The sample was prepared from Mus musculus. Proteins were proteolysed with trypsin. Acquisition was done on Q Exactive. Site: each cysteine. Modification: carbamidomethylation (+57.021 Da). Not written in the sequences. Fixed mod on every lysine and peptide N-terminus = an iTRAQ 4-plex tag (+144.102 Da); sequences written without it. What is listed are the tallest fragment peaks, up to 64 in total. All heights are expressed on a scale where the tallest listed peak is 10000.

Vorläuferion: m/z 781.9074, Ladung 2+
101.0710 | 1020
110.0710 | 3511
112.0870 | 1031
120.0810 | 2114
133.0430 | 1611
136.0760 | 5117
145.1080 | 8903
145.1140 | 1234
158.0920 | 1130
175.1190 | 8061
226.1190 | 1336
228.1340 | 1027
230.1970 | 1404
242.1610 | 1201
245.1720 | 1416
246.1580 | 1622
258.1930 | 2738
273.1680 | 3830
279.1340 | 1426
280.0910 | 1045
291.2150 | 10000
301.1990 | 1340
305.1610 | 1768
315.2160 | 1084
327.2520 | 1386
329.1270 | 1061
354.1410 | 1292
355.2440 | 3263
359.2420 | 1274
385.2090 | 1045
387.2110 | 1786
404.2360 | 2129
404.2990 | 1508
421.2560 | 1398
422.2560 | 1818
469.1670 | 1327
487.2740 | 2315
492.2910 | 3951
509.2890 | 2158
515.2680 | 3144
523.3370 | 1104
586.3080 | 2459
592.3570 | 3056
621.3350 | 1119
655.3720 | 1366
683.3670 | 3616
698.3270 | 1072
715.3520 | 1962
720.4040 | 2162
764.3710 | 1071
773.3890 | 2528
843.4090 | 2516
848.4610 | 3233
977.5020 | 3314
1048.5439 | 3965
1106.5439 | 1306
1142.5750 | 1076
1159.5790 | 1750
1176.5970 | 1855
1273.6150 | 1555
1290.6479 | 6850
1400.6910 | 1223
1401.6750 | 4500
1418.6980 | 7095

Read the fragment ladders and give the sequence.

The neutral mass is 1561.800 Da for the 2+ precursor at m/z 781.9074.

The y ions, taken from the C-terminus, build up from water plus a proton (19.018):
y1 175.1190: +156.1012 = R
y3 421.2560: +246.1370 = a mass that would fit F + V
y4 492.2910: +71.0350 = A
y5 621.3350: +129.0440 = E
y6 720.4040: +99.0690 = V
y7 848.4610: +128.0570 = Q
y8 977.5020: +129.0410 = E
y9 1048.5439: +71.0419 = A
y10 1176.5970: +128.0531 = Q
y11 1290.6479: +114.0509 = N
MH+ - last y ion: 272.16 = Q with the terminal +144.10

b ladder from the N-terminus, baseline proton = 1.007:
b1 273.1680: +272.1607 = Q with the terminal +144.10
b2 387.2110: +114.0430 = N
b3 515.2680: +128.0570 = Q
b4 586.3080: +71.0400 = A
b5 715.3520: +129.0440 = E
b6 843.4090: +128.0570 = Q

These steps get as far as QNQAEQVEA[gap 246.1370]R, leaving the gaps open.

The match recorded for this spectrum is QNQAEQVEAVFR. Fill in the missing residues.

- VF: calculated 246.137, observed 246.1370
Whole peptide: calculated 1561.797 Da, measured 1561.800.

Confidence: near certain, 99%
Annotated peaks: 101.0710 immonium Q, 112.0870 immonium R-NH3, 120.0810 immonium F, 145.1080 cleaved tag, 158.0920 y1-NH3, 175.1190 y1, 228.1340 internal QV, 245.1720 a1, 273.1680 b1, 305.1610 y2-NH3, 387.2110 b2, 421.2560 y3, 487.2740 a3, 492.2910 y4, 515.2680 b3, 586.3080 b4, 621.3350 y5, 698.3270 b5-NH3, 715.3520 b5, 720.4040 y6, 773.3890 parent-NH3++, 843.4090 b6, 848.4610 y7, 977.5020 y8, 1048.5439 y9, 1159.5790 y10-NH3, 1176.5970 y10, 1273.6150 y11-NH3, 1290.6479 y11